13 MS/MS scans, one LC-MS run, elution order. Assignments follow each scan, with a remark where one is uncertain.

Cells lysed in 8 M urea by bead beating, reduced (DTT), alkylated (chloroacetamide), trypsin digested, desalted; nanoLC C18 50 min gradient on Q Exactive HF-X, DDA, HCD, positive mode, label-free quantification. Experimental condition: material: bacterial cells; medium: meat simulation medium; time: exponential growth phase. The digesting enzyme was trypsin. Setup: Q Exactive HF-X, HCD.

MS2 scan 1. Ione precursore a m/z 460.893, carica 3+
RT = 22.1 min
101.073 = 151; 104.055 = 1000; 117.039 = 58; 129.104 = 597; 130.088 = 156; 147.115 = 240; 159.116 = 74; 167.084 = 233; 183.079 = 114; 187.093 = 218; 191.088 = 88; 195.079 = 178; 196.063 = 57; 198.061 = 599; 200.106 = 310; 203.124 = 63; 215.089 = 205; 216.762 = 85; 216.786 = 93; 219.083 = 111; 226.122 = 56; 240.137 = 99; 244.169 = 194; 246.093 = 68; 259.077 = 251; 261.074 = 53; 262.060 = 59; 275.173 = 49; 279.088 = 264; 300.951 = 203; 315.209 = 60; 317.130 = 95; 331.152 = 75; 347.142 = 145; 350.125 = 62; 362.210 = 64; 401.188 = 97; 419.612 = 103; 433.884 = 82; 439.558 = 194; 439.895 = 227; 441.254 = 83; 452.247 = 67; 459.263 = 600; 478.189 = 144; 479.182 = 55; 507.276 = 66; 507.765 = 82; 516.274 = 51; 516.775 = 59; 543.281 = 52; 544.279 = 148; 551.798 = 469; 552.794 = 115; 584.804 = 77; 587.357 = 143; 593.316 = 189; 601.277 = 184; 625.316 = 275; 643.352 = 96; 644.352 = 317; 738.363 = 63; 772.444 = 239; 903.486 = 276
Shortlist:
- MM[+15.9949]AQMGQKPSQK | probable, 95%
Chemical formula: C55H97N17O18S3
Cleavages seen: 10 of 11
Neutral mass: 1379.657 Da
Peptide ends: one end was not made by the enzyme
Ions assigned: imm(Q) = 101.073; imm(M) = 104.055; y1-H2O = 129.104; y1-NH3 = 130.088; y1 = 147.115; b2-CH4SO = 215.089; b2-H2O = 261.074; y2 = 275.173; b2 = 279.088; internal-M[+15.9949]AQ = 347.142; b3 = 350.125; y3 = 362.210; p-CH4SO+++ = 439.558; p-CH4SO+++ iso1 = 439.895; y4-H2O = 441.254; y8++ = 452.247; y4 = 459.263; b4 = 478.189; y9-H2O++ = 507.276; y9-NH3++ = 507.765; y9++ = 516.274; y9++ iso1 = 516.775; y10-NH3++ = 543.281; y10++ = 551.798; y5 = 587.357; y11-CH4SO++ = 593.316; y11++ = 625.316; y7 = 772.444; y8 = 903.486

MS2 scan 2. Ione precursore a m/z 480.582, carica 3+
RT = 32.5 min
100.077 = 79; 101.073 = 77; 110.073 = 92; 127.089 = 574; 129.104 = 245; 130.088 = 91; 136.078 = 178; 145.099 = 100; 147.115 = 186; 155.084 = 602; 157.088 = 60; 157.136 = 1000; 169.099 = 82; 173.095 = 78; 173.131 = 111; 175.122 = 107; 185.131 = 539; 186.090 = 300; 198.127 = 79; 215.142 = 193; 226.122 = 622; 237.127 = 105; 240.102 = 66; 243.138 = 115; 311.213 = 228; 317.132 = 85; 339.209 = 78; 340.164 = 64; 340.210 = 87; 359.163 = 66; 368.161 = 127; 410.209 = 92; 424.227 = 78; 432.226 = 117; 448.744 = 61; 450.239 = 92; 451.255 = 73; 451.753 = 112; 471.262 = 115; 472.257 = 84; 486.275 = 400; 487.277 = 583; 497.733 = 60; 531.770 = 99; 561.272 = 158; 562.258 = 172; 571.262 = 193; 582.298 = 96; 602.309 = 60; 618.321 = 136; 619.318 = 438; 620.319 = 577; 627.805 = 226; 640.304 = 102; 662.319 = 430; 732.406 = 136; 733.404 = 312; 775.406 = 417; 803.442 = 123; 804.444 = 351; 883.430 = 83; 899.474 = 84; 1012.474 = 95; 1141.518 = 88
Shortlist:
- LAIEEDKTDNYK isolated at M+1 | secure, 99%
Chemical formula: C62H99N15O24
Cleavages seen: 7 of 11
Neutral mass: 1438.724 Da (M+1 peak)
Ions assigned: y1-H2O = 129.104; y1-NH3 = 130.088; imm(Y) = 136.078; y1 = 147.115; a2 = 157.136; b2 = 185.131; y3 = 424.227; y8-H2O++ = 497.733; y9-H2O++ = 562.258; y9++ = 571.262; y10++ = 627.805; y5 = 640.304; y7 = 883.430; y8 = 1012.474; y9 = 1141.518

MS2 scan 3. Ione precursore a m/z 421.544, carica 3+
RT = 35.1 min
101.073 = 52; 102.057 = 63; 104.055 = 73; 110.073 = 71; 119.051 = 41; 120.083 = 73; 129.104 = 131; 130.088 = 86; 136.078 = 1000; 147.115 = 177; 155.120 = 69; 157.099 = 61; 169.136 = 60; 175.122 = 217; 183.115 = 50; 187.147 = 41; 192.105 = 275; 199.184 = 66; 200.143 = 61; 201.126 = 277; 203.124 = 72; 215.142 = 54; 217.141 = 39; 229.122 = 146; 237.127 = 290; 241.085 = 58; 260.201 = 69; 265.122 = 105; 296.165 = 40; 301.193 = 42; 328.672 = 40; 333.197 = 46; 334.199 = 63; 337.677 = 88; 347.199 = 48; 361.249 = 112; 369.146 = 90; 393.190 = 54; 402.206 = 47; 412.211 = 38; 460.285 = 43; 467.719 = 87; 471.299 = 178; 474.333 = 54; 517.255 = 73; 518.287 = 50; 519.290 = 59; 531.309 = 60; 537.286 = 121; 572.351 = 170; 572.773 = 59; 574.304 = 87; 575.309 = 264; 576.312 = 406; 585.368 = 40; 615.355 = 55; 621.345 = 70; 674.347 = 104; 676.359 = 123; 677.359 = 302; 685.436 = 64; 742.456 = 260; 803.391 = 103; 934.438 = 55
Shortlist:
- VEVMEHTNFR isolated at M+1 | secure, 99%
Chemical formula: C54H84N16O17S
Cleavages seen: 6 of 9
Neutral mass: 1261.610 Da (M+1 peak)
Ions assigned: imm(E) = 102.057; imm(M) = 104.055; imm(H) = 110.073; imm(F) = 120.083; y1 = 175.122; a2 = 201.126; b2 = 229.122; y5-H2O++ = 328.672; y5++ = 337.677; y6-H2O++ = 393.190; y7++ = 467.719; y8++ = 517.255; y4 = 537.286; y9-H2O++ = 572.773; y5 = 674.347; y6 = 803.391; y7 = 934.438

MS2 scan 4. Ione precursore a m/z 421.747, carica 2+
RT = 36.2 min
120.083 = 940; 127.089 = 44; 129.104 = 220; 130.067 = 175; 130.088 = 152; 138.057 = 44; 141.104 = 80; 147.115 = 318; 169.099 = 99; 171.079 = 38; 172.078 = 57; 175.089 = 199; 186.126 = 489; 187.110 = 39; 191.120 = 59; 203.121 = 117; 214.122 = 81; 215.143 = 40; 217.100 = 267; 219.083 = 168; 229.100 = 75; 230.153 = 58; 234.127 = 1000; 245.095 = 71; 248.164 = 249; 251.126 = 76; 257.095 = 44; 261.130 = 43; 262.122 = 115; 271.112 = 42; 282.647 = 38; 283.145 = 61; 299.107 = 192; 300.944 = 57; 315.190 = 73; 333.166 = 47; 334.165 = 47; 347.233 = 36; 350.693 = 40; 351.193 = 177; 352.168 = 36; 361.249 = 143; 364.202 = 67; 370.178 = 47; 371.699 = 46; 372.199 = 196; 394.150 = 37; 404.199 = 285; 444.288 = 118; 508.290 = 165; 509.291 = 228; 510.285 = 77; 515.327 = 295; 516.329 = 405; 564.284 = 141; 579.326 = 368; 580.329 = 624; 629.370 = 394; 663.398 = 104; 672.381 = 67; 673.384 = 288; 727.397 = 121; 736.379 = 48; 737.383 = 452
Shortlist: not identified
Neutral mass: 841.479 Da

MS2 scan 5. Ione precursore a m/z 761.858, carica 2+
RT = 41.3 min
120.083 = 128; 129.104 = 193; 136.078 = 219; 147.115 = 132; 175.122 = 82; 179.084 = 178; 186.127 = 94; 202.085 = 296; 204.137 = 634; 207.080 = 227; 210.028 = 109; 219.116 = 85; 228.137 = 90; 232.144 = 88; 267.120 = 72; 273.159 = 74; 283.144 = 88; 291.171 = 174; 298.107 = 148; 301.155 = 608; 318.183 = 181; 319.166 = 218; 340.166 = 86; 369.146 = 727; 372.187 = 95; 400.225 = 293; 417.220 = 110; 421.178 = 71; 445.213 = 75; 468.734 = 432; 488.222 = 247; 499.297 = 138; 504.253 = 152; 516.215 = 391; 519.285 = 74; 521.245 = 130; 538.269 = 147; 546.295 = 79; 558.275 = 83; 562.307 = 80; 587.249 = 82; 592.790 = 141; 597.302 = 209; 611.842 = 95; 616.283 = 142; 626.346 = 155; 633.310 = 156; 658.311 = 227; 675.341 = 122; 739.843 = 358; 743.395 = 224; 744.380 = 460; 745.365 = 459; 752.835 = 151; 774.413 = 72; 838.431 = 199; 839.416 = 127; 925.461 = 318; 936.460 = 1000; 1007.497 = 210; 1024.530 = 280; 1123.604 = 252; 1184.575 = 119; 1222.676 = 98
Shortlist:
- [-18.0106]-EGEAFAPGANPMHGR | favoured, 75%
Neutral mass: 1521.701 Da
Ions assigned: imm(F) = 120.083; y1 = 175.122; y2 = 232.144; internal-ANP = 283.144; b3 = 298.107; internal-PGAN = 340.166; b4 = 369.146; y9++ = 468.734; a5 = 488.222; y10++ = 504.253; b5 = 516.215; b6 = 587.249; y5 = 597.302; y9 = 936.460; y10 = 1007.497

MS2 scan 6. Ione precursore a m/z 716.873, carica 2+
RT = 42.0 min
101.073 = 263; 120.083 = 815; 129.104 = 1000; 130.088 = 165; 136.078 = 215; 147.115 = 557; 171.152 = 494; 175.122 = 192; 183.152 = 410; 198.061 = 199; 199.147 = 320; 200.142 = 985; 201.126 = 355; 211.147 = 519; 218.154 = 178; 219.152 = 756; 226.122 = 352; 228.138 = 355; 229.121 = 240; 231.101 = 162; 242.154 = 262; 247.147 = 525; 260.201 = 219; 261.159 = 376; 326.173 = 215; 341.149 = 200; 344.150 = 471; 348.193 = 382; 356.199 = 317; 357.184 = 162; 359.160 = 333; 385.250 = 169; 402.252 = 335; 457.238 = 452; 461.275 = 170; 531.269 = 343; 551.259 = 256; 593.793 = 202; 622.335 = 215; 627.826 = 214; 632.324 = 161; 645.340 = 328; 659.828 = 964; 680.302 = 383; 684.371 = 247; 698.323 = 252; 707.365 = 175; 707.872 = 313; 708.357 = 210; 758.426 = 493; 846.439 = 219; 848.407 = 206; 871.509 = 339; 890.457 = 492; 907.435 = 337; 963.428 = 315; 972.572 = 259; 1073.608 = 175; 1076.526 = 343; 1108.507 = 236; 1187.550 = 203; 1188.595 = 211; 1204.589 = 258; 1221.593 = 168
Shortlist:
- LPLDM[+15.9949]ADAQLSNK isolated at M+1 | secure, 99%
Chemical formula: C60H102N16O22S
Cleavages seen: 8 of 12
Neutral mass: 1431.731 Da (M+1 peak)
Ions assigned: imm(Q) = 101.073; y1-H2O = 129.104; y1-NH3 = 130.088; y1 = 147.115; a2 = 183.152; b2 = 211.147; y2 = 261.159; y3 = 348.193; y4 = 461.275; y12-CH4SO++ = 627.826; y12++ = 659.828; p-CH4SO++ = 684.371; p-H2O++ = 707.365; p-H2O++ iso1 = 707.872; y8 = 846.439; y10 = 1108.507; y11 = 1221.593

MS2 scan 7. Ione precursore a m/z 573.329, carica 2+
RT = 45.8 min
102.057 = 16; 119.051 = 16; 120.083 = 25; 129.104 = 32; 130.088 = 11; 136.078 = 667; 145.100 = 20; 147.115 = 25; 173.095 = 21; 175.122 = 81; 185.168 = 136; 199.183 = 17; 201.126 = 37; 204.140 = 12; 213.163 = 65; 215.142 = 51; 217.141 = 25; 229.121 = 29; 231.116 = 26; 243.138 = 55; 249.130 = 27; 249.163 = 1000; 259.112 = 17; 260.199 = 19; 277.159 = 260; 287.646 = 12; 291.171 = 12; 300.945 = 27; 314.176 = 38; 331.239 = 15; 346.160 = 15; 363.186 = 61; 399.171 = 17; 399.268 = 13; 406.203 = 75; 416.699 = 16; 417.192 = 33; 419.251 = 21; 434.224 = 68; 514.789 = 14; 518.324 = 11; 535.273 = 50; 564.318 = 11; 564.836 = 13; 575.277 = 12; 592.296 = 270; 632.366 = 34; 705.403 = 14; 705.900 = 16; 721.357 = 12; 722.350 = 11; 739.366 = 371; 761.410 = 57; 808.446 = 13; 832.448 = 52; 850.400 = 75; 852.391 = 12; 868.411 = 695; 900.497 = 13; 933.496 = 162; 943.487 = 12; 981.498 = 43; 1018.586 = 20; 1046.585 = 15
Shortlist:
- VLTAENVMIR | probable, 90%
Chemical formula: C49H88N14O15S
Cleavages seen: 8 of 9
Neutral mass: 1144.643 Da
Ions assigned: imm(E) = 102.057; y1 = 175.122; a2 = 185.168; b2 = 213.163; y3 = 419.251; y9-H2O++ = 514.789; y4 = 518.324; y5 = 632.366; y6 = 761.410; y7 = 832.448; y8 = 933.496; y9 = 1046.585

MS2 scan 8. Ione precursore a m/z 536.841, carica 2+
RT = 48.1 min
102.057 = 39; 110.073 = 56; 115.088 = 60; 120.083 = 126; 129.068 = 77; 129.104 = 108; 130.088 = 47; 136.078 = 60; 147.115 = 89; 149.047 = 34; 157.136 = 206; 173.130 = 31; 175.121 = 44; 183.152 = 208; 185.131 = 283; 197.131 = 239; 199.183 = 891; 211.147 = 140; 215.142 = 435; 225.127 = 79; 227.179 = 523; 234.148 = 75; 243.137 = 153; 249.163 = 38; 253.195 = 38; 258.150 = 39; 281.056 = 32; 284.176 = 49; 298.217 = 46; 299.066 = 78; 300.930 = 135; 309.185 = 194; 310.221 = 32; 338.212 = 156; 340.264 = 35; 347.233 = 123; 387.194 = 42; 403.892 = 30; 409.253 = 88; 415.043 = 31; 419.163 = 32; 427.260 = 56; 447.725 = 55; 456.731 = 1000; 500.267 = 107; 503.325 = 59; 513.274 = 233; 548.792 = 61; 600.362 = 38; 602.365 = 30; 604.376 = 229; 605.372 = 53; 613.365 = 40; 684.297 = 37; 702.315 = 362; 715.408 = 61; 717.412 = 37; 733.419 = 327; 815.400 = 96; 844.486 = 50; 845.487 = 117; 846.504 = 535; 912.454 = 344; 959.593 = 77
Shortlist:
- LLIETGVISK | secure, 99%
Chemical formula: C49H89N11O15
Cleavages seen: 8 of 9
Neutral mass: 1071.667 Da
Peptide ends: one end was not made by the enzyme
Ions assigned: imm(E) = 102.057; y1-H2O = 129.104; y1-NH3 = 130.088; y1 = 147.115; a2 = 199.183; b2 = 227.179; y2 = 234.148; internal-TGV = 258.150; b3 = 340.264; y3 = 347.233; internal-ETGV = 387.194; y5 = 503.325; y6 = 604.376; y7-H2O = 715.408; y7 = 733.419; y8 = 846.504; y9 = 959.593

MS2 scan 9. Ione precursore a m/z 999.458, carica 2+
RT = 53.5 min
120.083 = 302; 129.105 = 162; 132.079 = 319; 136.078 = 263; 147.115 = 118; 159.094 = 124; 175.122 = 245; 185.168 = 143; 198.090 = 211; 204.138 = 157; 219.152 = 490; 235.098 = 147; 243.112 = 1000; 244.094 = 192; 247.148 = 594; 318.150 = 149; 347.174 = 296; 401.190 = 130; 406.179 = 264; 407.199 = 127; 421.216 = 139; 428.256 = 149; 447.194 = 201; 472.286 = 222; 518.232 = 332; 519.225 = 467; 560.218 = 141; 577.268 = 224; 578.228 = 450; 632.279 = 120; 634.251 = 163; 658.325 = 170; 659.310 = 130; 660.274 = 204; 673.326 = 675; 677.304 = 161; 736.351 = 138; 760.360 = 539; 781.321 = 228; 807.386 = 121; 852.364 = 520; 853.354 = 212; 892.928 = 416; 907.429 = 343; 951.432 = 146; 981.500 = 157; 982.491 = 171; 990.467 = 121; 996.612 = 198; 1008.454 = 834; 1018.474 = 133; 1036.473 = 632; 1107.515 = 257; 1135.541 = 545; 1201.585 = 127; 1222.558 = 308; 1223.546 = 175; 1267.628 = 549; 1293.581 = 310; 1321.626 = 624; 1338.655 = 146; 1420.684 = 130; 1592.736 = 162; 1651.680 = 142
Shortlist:
- [+57.0215]-GQYGDVWVEFSPNEEGK | uncertain, 55%
Neutral mass: 1996.901 Da
Ions assigned: imm(F) = 120.083; y1-H2O = 129.105; imm(Y) = 136.078; y1 = 147.115; imm(W) = 159.094; y2 = 204.138; b2 = 243.112; internal-DVW = 401.190; b3 = 406.179; b5-H2O = 560.218; b5 = 578.228; b6-NH3 = 660.274; y6 = 673.326; b6 = 677.304; y7 = 760.360; y8 = 907.429; p-H2O++ = 990.467; y9-H2O = 1018.474; y9 = 1036.473; y10 = 1135.541; y11 = 1321.626; y12 = 1420.684; y14 = 1592.736

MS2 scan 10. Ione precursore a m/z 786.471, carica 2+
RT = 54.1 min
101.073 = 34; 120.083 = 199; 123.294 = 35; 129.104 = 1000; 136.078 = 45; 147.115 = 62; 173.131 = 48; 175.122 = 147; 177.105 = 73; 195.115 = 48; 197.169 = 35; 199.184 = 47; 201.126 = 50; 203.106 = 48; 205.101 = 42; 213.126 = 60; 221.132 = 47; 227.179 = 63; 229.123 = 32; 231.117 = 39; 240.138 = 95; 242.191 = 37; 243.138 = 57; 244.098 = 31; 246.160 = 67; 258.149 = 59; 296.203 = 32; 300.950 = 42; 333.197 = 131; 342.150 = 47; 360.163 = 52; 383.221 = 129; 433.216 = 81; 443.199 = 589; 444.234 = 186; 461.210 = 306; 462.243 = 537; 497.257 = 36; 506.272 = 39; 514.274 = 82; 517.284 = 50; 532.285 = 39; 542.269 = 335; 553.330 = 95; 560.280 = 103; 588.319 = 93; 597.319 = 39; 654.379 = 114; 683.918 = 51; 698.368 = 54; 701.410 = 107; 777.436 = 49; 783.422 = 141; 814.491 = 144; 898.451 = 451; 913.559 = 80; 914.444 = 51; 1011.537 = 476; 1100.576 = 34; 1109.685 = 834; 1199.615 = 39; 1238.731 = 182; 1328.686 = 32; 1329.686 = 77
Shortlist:
- GFKEPVVLLAGGLDR isolated at M+1 | probable, 90%
Chemical formula: C72H119N19O20
Cleavages seen: 9 of 14
Neutral mass: 1570.927 Da (M+1 peak)
Ions assigned: imm(F) = 120.083; y1 = 175.122; a2 = 177.105; b2 = 205.101; internal-PVV = 296.203; b3 = 333.197; b4-H2O = 444.234; b4 = 462.243; y5 = 517.284; b5-NH3 = 542.269; y6 = 588.319; y13++ = 683.918; y7 = 701.410; y8 = 814.491; y9 = 913.559; y11 = 1109.685; y12 = 1238.731

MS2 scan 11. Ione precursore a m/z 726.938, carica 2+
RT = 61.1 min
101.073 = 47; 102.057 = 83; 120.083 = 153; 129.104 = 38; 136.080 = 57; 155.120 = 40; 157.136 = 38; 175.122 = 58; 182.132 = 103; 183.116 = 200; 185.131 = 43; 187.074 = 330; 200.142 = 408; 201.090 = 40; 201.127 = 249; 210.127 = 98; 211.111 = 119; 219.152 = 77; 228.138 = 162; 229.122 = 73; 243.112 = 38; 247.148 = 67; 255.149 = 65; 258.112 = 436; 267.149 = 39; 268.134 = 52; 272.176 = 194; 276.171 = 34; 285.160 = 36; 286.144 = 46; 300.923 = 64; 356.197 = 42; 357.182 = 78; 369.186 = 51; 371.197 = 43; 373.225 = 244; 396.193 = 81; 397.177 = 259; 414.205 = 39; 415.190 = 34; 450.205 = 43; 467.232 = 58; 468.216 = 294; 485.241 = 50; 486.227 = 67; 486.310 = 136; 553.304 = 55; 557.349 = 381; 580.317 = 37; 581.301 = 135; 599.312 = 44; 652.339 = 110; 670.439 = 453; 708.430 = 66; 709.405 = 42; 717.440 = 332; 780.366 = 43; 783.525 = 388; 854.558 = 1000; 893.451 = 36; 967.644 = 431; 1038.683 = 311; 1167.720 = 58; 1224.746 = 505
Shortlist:
- QVGEAIAILALTPR isolated at M+1 | probable, 90%
Chemical formula: C65H114N18O19
Cleavages seen: 12 of 13
Neutral mass: 1451.861 Da (M+1 peak)
Ions assigned: a1 = 101.073; imm(E) = 102.057; internal-AI-CO = 157.136; y1 = 175.122; internal-AI = 185.131; internal-GE = 187.074; a2 = 200.142; internal-EA = 201.090; b2-H2O = 210.127; b2-NH3 = 211.111; b2 = 228.138; y2-NH3 = 255.149; internal-GEA = 258.112; b3-H2O = 267.149; b3-NH3 = 268.134; y2 = 272.176; b3 = 285.160; internal-VGE = 286.144; y3-NH3 = 356.197; internal-VGEA = 357.182; internal-GEAI = 371.197; y3 = 373.225; b4-H2O = 396.193; b4-NH3 = 397.177; b4 = 414.205; b5-H2O = 467.232; b5-NH3 = 468.216; b5 = 485.241; y4 = 486.310; y5 = 557.349; b6-H2O = 580.317; b6-NH3 = 581.301; b7-NH3 = 652.339; y6 = 670.439; p-H2O++ = 717.440; y7 = 783.525; y8 = 854.558; y9 = 967.644; y10 = 1038.683; y11 = 1167.720; y12 = 1224.746

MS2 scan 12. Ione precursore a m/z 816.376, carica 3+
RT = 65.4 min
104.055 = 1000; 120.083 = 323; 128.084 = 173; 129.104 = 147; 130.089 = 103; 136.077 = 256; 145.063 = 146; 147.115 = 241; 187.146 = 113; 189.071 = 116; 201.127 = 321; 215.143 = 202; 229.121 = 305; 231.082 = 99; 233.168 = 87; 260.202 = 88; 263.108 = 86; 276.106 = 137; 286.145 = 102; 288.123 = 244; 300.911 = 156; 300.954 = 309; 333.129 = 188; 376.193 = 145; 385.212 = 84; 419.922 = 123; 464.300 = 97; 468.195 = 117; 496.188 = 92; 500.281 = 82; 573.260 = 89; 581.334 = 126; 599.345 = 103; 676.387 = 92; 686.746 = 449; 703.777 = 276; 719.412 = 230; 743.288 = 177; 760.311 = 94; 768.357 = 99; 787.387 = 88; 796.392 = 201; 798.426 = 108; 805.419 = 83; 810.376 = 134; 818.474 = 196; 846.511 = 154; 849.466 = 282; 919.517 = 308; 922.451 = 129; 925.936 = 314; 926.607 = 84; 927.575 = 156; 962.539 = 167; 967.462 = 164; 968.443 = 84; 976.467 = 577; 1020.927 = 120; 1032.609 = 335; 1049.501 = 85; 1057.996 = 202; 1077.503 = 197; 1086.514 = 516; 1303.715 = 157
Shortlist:
- SGMGYTGSDSIYDLIENAQFIK with a calcium ion in place of two protons (+37.947 Da) (unlocalised) | uncertain, 40%
Neutral mass: 2446.106 Da
Ions assigned: imm(M) = 104.055; imm(F) = 120.083; y1-H2O = 129.104; y1-NH3 = 130.089; imm(Y) = 136.077; b2 = 145.063; y1 = 147.115; internal-GM = 189.071; internal-SI = 201.127; y2 = 260.202; b3 = 276.106; b4 = 333.129; a5 = 468.195; b5 = 496.188; y20+++ = 768.357; y13-H2O++ = 787.387; y13++ = 796.392; p-H2O+++ = 810.376; y7 = 849.466; y16++ = 925.936; y8 = 962.539; y17-H2O++ = 967.462; y17++ = 976.467; y18-NH3++ = 1049.501; y18++ = 1057.996; y19-H2O++ = 1077.503; y19++ = 1086.514

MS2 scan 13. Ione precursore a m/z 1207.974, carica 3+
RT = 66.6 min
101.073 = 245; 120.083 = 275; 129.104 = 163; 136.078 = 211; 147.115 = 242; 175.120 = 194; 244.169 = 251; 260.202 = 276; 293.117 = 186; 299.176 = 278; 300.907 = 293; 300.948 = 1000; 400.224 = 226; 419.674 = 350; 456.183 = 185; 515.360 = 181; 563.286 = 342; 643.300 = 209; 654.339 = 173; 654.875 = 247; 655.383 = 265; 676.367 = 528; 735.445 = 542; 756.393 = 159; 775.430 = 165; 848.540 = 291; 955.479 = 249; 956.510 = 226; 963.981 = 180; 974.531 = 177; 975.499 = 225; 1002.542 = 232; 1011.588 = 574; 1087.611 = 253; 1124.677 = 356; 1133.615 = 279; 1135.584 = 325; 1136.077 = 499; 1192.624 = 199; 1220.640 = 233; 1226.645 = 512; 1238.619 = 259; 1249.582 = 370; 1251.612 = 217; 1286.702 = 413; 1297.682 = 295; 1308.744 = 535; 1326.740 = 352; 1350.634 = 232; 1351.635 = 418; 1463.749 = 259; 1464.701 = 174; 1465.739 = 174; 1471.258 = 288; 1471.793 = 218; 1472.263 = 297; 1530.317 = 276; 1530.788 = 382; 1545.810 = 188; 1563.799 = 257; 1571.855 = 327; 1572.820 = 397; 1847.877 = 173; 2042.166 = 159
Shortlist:
- LGQTYGFDISRLAANTQEAFQWLYLGYLAAIK | uncertain, 40%
Neutral mass: 3620.900 Da
Ions assigned: imm(Q) = 101.073; imm(F) = 120.083; y1-H2O = 129.104; imm(Y) = 136.078; y1 = 147.115; y2 = 260.202; b3 = 299.176; b4 = 400.224; y5 = 515.360; b5 = 563.286; b12++ = 676.367; y7 = 735.445; y8 = 848.540; y9 = 1011.588; y10 = 1124.677; y20++ = 1136.077; y21++ = 1192.624; b11-H2O = 1220.640; b11 = 1238.619; b26-H2O++ = 1463.749; y27++ = 1530.317